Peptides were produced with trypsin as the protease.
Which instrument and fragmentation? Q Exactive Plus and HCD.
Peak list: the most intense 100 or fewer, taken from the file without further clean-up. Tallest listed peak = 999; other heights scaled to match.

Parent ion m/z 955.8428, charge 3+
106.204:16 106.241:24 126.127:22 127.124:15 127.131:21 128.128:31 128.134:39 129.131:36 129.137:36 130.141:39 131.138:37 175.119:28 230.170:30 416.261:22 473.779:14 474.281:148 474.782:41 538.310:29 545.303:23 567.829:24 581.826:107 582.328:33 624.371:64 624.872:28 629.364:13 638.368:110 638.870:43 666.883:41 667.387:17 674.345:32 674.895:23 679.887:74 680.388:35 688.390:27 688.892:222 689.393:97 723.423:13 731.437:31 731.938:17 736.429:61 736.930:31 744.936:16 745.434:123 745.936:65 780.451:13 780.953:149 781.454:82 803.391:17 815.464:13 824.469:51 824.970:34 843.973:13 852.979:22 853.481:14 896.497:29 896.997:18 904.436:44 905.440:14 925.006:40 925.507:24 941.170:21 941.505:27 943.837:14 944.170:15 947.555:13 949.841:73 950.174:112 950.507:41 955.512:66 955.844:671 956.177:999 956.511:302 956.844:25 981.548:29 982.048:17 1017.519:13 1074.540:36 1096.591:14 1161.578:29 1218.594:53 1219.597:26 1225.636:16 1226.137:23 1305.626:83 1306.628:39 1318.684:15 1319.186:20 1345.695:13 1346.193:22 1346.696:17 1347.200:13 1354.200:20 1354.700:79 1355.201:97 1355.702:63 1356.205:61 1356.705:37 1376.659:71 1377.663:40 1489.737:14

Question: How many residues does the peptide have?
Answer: Peptide length = 23 residues.

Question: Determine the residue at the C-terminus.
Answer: Arginine [R].

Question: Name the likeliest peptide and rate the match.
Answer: {"(+229.16)-STGK(+229.16)DQSITIASGSGLTEEEIQR": "very high"}

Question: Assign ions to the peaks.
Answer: 126.127 (tag reporter), 127.124 (tag reporter), 127.131 (tag reporter), 128.128 (tag reporter), 128.134 (tag reporter), 129.131 (tag reporter), 129.137 (tag reporter), 130.141 (tag reporter), 131.138 (tag reporter), 175.119 (y1), 230.170 (tag ion), 416.261 (y3), 474.281 (b5^2), 474.782 (b5^2 iso1), 538.310 (b6^2), 545.303 (y4), 581.826 (b7^2), 582.328 (b7^2 iso1), 629.364 (b8-H2O^2), 638.368 (b8^2), 638.870 (b8^2 iso1), 674.345 (y5), 679.887 (b9-H2O^2), 680.388 (b9-H2O^2 iso1), 688.892 (b9^2), 689.393 (b9^2 iso1), 736.429 (b10-H2O^2), 736.930 (b10-H2O^2 iso1), 745.434 (b10^2), 745.936 (b10^2 iso1), 780.953 (b11^2), 781.454 (b11^2 iso1), 803.391 (y6), 815.464 (b12-H2O^2), 824.469 (b12^2), 824.970 (b12^2 iso1), 843.973 (b13-H2O^2), 852.979 (b13^2), 853.481 (b13^2 iso1), 896.497 (b14^2), 896.997 (b14^2 iso1), 904.436 (y7), 905.440 (y7 iso1), 925.006 (b15^2), 925.507 (b15^2 iso1), 947.555 (b5), 949.841 (prec-H2O^3), 950.174 (prec-H2O^3 iso1), 950.507 (prec-H2O^3 iso2), 955.844 (prec^3), 956.177 (prec^3 iso1), 956.511 (prec^3 iso2), 956.844 (prec^3 iso3), 981.548 (b16^2), 982.048 (b16^2 iso1), 1017.519 (y8), 1074.540 (y9), 1096.591 (b18^2), 1161.578 (y10), 1218.594 (y11), 1219.597 (y11 iso1), 1305.626 (y12), 1306.628 (y12 iso1), 1376.659 (y13), 1377.663 (y13 iso1), 1489.737 (y14)

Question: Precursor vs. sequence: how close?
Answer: We calculate m/z 955.8450, so the error is -2.3 ppm.